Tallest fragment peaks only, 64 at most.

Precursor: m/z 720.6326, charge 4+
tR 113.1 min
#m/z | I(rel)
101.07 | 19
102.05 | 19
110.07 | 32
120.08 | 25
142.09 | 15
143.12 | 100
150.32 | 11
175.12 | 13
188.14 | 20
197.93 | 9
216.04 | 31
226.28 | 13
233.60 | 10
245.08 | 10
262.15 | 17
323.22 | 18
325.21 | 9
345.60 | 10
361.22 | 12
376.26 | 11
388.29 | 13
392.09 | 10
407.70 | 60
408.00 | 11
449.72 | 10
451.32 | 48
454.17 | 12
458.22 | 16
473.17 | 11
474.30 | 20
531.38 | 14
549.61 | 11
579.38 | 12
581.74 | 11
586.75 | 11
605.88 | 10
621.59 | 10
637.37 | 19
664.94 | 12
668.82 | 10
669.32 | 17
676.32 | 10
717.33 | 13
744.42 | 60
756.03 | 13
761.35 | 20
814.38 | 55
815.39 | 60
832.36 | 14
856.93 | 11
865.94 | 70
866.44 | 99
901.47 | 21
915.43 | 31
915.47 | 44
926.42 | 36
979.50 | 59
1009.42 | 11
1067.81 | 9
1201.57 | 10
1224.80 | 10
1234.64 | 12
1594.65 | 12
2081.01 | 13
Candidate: (tmtpro)-LLLSEEQRVDY(ph)VQVDEQK(tmtpro)
How sure: 90%
PTMs: a TMTpro tag on the N-terminus, phosphorylation on Y11 and a TMTpro tag on K18; Formula: C111[13C]14H206N27[15N]4O43P; Theoretical neutral mass: 2878.4975 Da; Precursor error: +1.3 ppm; Bond coverage: 8 of 17; Protein match: GRB2-associated-binding protein 3 (GAB3, Q8WWW8); Precursor neutral mass: 2878.501 Da
Peak labels: 451.32 is y1, 579.38 is y2, 531.38 is b2, 637.37 is b8^2, 744.42 is b10^2, 865.94 is b11^2, 915.47 is b12^2, 979.50 is b13^2, 856.93 is b11-H2O^2, 101.07 is imm. Q, 102.05 is imm. E, 216.04 is imm. Y(ph), 866.44 is b11^2 isotope

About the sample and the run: The sample was taken from Homo sapiens. Proteins were subjected to digestion with trypsin. The spectra come from Orbitrap Exploris 480, and fragmentation was by HCD.